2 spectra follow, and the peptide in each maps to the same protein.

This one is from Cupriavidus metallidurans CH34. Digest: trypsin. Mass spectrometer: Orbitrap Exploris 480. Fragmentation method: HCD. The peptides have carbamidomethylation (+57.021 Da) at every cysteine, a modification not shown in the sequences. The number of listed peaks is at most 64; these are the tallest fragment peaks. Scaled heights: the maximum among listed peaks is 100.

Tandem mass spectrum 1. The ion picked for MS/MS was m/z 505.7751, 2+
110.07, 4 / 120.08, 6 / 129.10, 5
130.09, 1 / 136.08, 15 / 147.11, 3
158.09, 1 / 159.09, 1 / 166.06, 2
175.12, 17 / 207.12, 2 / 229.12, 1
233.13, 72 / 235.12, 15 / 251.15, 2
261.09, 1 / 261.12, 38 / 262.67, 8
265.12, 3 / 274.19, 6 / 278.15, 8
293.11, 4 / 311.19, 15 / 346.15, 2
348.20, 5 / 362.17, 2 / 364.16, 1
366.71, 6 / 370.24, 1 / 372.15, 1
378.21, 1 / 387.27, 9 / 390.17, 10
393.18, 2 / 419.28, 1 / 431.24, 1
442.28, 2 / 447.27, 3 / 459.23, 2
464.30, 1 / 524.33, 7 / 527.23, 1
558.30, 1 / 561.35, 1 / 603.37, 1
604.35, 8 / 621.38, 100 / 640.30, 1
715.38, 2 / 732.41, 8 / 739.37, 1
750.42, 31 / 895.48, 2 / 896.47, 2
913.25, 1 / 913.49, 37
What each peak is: y1 = 175.12, y2 = 274.19, y3 = 387.27, y4 = 524.33, y4^2+ = 262.67, y5 = 621.38, y5^2+ = 311.19, y6 = 750.42, y7 = 913.49, b2 = 261.12, b3 = 390.17, y1-NH3 = 158.09, y3-NH3 = 370.24, y5-NH3 = 604.35, y6-H2O = 732.41, y6-H2O^2+ = 366.71, y7-H2O = 895.48, y7-NH3 = 896.47, b3-H2O = 372.15, a2 = 233.13, a3 = 362.17, int PH-CO = 207.12, int PH = 235.12, int HL = 251.15, int YE-CO = 265.12, int YE = 293.11, int EPH-H2O = 346.15, int PHL = 348.20, int EPH = 364.16, int PHLV = 447.27, int YEPH = 527.23, Imm-H = 110.07, Imm-Y = 136.08
Possible identities:
- PYEPHLVR - confident

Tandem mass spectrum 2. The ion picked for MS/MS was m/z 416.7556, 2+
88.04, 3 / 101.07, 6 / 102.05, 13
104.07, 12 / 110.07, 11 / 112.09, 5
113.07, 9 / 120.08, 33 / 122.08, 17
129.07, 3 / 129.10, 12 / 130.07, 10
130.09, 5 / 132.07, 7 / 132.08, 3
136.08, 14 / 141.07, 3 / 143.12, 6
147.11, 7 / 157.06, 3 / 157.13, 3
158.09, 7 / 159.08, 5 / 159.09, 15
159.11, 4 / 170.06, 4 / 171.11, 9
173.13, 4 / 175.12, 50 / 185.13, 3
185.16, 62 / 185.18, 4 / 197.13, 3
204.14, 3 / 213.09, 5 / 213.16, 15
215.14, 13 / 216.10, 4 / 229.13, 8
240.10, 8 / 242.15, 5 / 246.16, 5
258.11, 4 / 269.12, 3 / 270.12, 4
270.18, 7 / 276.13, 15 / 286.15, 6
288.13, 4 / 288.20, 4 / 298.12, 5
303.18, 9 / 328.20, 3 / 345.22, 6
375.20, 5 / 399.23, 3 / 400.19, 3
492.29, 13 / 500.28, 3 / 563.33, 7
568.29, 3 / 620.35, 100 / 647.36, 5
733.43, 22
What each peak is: y1 = 175.12, y2 = 246.16, y3 = 345.22, y4 = 492.29, y5 = 563.33, y6 = 620.35, y7 = 733.43, b2 = 213.16, b3 = 270.18, y1-NH3 = 158.09, y2-NH3 = 229.13, y3-NH3 = 328.20, a2 = 185.16, int GA-CO = 101.07, int GA = 129.07, int LG-CO = 143.12, int LG = 171.11, int LGA = 242.15, int GAF = 276.13, int GAFV = 375.20, Imm-R-NH3 = 112.09, Imm-F = 120.08
Possible identities:
- VLGAFVAR - confident

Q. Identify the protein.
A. Glutathione S-transferase enzyme with thioredoxin-like domain protein (gst, Q1LDI5).

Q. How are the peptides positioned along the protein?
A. PYEPHLVR (44-51), VLGAFVAR (214-221).

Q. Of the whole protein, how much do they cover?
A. Covered residues: 16/235 (7%).